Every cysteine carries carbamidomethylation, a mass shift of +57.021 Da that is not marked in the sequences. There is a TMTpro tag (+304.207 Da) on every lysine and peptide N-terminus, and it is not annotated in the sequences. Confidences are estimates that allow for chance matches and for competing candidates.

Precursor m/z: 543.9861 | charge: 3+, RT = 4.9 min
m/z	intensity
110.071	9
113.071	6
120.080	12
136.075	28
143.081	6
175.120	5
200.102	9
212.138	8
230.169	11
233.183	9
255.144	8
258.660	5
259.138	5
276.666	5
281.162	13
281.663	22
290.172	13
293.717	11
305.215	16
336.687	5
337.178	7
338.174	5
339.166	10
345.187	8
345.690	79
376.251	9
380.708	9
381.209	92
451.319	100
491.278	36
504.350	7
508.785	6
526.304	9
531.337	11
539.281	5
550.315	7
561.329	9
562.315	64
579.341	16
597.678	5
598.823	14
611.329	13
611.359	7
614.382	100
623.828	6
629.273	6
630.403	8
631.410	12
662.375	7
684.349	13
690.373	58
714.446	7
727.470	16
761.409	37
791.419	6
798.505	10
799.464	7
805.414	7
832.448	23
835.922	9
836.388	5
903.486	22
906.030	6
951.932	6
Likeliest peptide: AN(deam)AQAAALYK, 0.99
Modifications: deamidation on N2
Error: -1.1 ppm
Matched intensity: 50%
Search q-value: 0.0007
Species: Homo sapiens
Precursor neutral mass: 1628.936 Da
Explained peaks:
451.319: y1+
614.382: y2+
727.470: y3+
798.505: y4+
376.251: b1+
491.278: b2+
562.315: b3+
690.373: b4+
761.409: b5+
832.448: b6+
903.486: b7+
526.304: y7-NH3++
662.375: a4+
143.081: int. AA
200.102: int. AQ
136.075: Y immonium
305.215: tag ion

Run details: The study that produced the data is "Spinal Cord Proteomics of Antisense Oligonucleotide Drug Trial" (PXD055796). Organism: Homo sapiens. Conditions of this sample: run type: fraction series; material: spinal cord tissue; extract: high-pH reversed-phase peptide fraction; fraction: 86. The protein sample was treated with trypsin for digestion. The peptide ions were fragmented by HCD; the mass spectrometer was Orbitrap Astral.